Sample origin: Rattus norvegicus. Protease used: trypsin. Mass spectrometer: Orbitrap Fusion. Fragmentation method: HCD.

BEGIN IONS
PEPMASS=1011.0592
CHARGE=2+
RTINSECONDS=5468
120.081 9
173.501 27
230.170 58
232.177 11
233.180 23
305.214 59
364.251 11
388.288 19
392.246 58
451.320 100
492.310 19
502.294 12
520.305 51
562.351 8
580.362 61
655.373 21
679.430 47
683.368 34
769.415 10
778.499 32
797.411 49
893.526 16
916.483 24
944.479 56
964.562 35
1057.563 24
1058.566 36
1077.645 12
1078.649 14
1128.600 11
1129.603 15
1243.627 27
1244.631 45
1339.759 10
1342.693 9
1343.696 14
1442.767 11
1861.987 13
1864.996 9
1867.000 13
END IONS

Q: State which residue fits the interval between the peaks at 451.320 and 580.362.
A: The observed gap, 129.042, agrees with the residue mass of glutamate (E), 129.043.

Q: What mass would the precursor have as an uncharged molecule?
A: Taking the proton mass 1.00728 off the m/z and then multiplying by 2 gives 2020.104 Da.

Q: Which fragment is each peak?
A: Imm-F = 120.08 | intact tag = 305.21 | a1 = 364.25 | b1 = 392.25 | y1 = 451.32 | a2 = 492.31 | b2-H2O = 502.29 | b2 = 520.31 | y2-H2O = 562.35 | y2 = 580.36 | a3 = 655.37 | y3 = 679.43 | b3 = 683.37 | a4 = 769.42 | y4 = 778.50 | b4 = 797.41 | y5 = 893.53 | a5 = 916.48 | b5 = 944.48 | y6 = 964.56 | b6 = 1057.56 | y7 = 1077.65 | y7 iso1 = 1078.65 | b7 = 1128.60 | b7 iso1 = 1129.60 | b8 = 1243.63 | b9 = 1342.69 | b9 iso1 = 1343.70

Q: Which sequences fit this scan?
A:
1. [TMTpro]-SQYNFIADVVEK[TMTpro] (prob. 0.99)

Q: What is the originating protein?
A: Serine protease HTRA2, mitochondrial (Htra2, F7FLZ6), residues 145 to 156; number of other genes with the same peptide: 1.

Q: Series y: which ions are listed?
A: y1, y2, y3, y4, y5, y6 and y7.